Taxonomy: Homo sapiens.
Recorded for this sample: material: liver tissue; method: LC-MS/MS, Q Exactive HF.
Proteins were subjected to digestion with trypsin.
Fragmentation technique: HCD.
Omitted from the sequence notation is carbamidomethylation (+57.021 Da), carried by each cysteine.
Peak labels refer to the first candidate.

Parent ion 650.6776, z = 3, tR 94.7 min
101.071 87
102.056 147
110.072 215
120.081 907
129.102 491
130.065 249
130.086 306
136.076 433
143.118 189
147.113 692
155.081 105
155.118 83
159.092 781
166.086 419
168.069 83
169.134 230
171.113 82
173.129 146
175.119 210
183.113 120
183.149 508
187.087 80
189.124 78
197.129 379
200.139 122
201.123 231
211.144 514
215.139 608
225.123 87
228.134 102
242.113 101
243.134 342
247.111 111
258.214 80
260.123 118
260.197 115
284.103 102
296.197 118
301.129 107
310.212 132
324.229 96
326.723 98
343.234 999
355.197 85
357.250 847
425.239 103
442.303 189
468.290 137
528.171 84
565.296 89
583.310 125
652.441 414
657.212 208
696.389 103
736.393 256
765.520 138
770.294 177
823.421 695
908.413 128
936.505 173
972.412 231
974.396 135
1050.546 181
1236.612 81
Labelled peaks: [(102.056, "a1"), (129.102, "y1-H2O"), (130.086, "y1-NH3"), (136.076, "Y immonium"), (147.113, "y1"), (159.092, "W immonium"), (215.139, "a2"), (225.123, "b2-H2O"), (242.113, "internal TGT-H2O"), (243.134, "b2"), (260.123, "internal TGT"), (260.197, "y2"), (357.250, "y3"), (425.239, "b4-H2O"), (583.310, "b6-H2O"), (696.389, "b7-H2O"), (736.393, "y6"), (823.421, "y7"), (936.505, "y8"), (1050.546, "y9")]
Rank 1: ELVTGTLWNLSSYEPLK 0.99
PTMs: none
Chemical formula: C90H140N20O28
Calculated monoisotopic mass: 1949.0146 Da
Error: -1.9 ppm
Cleavages seen: 8 of 16
Precursor neutral mass: 1949.011 Da